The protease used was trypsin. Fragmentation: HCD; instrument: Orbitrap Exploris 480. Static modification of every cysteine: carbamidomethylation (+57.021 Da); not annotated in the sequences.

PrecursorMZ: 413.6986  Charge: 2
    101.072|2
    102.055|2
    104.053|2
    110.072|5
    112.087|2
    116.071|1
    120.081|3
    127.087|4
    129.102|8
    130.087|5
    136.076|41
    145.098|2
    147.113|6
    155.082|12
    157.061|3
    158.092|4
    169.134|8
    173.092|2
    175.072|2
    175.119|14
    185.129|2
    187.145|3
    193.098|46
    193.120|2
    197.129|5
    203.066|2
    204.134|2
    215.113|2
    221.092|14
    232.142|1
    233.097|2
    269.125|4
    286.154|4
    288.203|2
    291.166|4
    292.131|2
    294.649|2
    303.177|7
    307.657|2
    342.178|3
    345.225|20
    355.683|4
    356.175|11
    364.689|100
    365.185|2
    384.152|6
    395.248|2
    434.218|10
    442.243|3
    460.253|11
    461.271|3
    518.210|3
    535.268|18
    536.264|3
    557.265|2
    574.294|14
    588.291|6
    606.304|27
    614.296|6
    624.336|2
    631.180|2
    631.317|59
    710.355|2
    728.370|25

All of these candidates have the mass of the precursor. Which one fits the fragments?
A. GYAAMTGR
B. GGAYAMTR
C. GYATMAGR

C, GYATMAGR.

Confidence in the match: near certain
Labelled peaks: a2 (193.098) | imm Y (136.076) | y6 (606.304) | y5 (535.268) | b2 (221.092) | y1 (175.119) | y4 (434.218) | y3 (303.177) | y6-H2O (588.291) | y3-NH3 (286.154) | y1-NH3 (158.092) | y6-H2O++ (294.649) | imm R-NH3 (112.087) | b3 (292.131) | y2-NH3 (215.113) | imm M (104.053) | y2 (232.142)